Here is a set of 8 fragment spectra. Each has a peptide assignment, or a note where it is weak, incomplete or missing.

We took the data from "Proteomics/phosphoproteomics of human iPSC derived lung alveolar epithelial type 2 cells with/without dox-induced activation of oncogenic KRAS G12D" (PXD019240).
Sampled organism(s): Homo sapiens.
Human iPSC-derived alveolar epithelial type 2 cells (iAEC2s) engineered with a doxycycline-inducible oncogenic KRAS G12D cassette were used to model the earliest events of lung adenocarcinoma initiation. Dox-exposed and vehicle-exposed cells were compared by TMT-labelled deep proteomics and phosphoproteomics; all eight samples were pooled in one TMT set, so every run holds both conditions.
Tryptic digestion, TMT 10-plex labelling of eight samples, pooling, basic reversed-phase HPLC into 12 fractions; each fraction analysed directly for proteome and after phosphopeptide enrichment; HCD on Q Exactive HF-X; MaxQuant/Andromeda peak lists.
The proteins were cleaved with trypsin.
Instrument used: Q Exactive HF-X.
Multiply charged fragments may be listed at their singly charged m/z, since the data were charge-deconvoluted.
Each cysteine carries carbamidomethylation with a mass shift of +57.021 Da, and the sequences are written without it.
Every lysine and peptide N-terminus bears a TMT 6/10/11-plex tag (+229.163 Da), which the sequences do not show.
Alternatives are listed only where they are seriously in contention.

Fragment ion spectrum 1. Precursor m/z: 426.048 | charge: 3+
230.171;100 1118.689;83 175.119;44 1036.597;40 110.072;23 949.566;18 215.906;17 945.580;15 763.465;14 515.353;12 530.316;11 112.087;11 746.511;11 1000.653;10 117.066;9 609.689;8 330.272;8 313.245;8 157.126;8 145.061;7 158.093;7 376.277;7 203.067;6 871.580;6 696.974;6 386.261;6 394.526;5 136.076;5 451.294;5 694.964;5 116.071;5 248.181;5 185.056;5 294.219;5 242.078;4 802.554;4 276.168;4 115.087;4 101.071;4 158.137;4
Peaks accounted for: no ion series assigned
Call: no reliable match

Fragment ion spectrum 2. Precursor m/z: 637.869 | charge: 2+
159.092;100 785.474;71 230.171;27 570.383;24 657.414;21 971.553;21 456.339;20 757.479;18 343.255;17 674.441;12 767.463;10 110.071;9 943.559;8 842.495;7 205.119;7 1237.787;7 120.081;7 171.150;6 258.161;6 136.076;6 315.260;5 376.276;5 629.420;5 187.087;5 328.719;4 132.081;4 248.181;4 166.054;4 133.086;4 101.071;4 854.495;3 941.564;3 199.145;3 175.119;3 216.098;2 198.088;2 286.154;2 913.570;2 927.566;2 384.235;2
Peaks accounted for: no ion series assigned
Call: unknown

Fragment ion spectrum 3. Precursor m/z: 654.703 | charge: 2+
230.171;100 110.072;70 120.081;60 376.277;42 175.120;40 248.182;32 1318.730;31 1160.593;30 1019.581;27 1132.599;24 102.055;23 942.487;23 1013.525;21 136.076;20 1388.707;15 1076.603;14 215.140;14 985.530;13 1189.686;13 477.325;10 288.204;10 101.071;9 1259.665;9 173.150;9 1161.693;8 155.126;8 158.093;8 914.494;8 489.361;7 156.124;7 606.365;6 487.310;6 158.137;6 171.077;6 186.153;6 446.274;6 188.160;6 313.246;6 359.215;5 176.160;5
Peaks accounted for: no ion series assigned
Call: not identified

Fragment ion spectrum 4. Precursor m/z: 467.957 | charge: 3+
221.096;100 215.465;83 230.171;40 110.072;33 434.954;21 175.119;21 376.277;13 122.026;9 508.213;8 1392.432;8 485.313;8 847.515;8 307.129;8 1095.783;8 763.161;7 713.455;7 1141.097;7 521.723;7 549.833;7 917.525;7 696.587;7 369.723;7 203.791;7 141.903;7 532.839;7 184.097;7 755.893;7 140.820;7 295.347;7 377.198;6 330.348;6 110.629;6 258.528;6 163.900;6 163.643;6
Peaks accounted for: no ion series assigned
Call: no confident match

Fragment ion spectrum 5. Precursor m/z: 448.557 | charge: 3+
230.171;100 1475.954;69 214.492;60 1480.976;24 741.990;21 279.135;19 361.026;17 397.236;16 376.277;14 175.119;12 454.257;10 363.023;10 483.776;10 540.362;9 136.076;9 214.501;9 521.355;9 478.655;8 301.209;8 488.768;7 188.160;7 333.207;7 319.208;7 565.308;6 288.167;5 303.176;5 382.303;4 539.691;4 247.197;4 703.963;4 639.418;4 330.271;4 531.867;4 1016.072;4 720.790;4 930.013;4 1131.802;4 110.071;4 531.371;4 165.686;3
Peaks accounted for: no ion series assigned
Call: not identified

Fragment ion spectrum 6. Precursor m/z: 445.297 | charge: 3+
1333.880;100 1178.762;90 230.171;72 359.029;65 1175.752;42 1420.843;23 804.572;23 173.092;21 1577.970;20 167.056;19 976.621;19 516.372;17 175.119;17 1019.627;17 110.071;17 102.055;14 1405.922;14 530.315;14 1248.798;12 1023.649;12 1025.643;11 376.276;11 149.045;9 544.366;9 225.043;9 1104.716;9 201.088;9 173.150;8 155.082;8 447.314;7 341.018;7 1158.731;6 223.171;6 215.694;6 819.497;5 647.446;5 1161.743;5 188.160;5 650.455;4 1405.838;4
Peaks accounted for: 376.276 = y_1 +K | 447.314 = y_2 +A | 804.572 = y_3 +K | 530.315 = b_4 | 1333.880 = prec | 230.171 = whole tag
Call: GGVSKAK [weak]

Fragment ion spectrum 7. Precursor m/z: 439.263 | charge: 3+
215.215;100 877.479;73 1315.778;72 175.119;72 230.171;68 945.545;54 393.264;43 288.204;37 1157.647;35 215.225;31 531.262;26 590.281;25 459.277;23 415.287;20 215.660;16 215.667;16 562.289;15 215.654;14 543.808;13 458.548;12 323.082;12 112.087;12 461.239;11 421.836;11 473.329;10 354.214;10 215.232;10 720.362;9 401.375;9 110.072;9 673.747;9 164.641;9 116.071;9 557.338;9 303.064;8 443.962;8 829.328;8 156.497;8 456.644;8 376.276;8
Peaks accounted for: 175.119 = y_1 +R | 393.264 = y_5^2 | 531.262 = b_3 +GED | 945.545 = b_5 +GK | 354.214 = y_3-NH3 | 1315.778 = prec | 112.087 = imm. R-NH3 | 230.171 = whole tag
Call: GEDGKPVR [weak]

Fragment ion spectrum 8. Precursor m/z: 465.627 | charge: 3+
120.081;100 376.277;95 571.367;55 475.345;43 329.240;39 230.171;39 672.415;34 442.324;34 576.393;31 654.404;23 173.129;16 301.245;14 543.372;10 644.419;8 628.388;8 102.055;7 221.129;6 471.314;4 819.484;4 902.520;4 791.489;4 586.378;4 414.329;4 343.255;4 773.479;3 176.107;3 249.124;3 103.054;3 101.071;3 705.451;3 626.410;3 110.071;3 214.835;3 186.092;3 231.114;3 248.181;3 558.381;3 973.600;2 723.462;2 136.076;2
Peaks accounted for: no ion series assigned
Call: no reliable match